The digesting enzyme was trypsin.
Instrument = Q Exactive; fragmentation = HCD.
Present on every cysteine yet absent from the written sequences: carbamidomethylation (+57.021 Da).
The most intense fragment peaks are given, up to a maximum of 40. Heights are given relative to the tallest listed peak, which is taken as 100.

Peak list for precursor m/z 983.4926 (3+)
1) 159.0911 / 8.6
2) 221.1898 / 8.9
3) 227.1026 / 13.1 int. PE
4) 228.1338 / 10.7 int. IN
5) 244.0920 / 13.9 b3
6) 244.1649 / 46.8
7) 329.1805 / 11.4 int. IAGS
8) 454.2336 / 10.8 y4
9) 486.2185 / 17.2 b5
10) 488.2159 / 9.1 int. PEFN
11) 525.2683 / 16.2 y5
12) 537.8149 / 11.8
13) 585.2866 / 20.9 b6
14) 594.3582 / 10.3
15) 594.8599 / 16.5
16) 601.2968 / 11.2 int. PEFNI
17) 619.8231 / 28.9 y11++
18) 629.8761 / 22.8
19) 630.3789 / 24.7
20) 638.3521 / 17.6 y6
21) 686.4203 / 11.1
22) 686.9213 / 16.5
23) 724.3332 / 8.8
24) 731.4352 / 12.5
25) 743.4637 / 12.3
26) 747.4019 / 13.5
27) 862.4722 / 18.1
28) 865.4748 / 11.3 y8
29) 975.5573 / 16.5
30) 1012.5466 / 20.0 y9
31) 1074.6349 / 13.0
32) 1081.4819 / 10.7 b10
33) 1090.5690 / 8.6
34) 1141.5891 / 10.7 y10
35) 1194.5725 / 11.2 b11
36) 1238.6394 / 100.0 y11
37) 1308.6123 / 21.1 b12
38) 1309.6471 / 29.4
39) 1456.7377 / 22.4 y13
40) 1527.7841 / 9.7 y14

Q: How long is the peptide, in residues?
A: Its length is 27 residues.

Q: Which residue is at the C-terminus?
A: That is lysine (K).

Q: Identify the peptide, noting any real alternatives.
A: AGDIEVFDSFINLAFAPEFNIIAGSYK, probability 0.99

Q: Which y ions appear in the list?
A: y4, y5, y6, y8, y9, y10, y11, y13 and y14.

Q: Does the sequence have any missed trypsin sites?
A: No.

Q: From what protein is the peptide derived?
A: Porin (aq_1862, O67714), residues 95 to 121.

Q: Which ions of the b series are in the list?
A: b3, b5, b6, b10, b11 and b12.